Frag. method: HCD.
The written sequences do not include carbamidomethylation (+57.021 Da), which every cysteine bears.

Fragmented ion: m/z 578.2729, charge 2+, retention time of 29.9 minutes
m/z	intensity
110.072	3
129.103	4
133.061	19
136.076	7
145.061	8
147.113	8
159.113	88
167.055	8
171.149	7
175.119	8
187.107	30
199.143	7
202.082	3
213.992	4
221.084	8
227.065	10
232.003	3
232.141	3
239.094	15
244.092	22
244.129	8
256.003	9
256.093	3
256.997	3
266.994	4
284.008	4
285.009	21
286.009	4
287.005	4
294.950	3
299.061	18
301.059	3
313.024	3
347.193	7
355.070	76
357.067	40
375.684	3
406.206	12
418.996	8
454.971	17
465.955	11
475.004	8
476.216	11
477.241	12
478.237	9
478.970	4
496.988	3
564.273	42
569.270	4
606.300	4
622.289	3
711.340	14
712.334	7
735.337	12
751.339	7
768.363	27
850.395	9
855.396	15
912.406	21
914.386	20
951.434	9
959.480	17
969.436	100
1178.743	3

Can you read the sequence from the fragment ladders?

The 2+ precursor at m/z 578.2729 corresponds to a neutral mass of 1154.531 Da.

From a start of water plus a proton (19.018), the y ions read from the C-terminal end:
y1 175.119: +156.101 = R
y2 232.141: +57.022 = G
y4 406.206: +174.065 = perhaps S + S
y5 477.241: +71.035 = A
y6 564.273: +87.032 = S
y7 711.340: +147.067 = F
y8 768.363: +57.023 = G
y9 855.396: +87.033 = S
y ion 969.436: +114.040 = perhaps N, or G + G
The gap from the last y ion to the whole peptide (MH+) is 186.10, which corresponds to possibly S + V

Reading from the N-terminal end, the b series starts at a proton (1.007):
b2 187.107: +186.100 = possibly S + V
b3 244.129: +57.022 = G

Joining the ladders at b 244.129 and y 855.396: 57.02 = G

So far the sequence reads [gap 186.100]GGSGFSA[gap 174.065]GR, with masses in place of the unread parts.

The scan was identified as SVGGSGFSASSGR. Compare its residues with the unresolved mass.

Gap 186.100 -> SV (186.100)
Gap 174.065 -> SS (174.064)
Calculated mass 1154.532 Da; observed 1154.531 Da.

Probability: 99%
Fragment ions: 145.061 = GS internal, 159.113 = a2, 175.119 = y1, 187.107 = b2, 202.082 = GGS internal, 232.141 = y2, 244.129 = b3, 375.684 = y8-18^2+, 406.206 = y4, 476.216 = y11-18^2+, 477.241 = y5, 564.273 = y6, 569.270 = prec-18^2+, 711.340 = y7, 751.339 = y8-17, 768.363 = y8, 855.396 = y9, 951.434 = y11-18, 969.436 = y11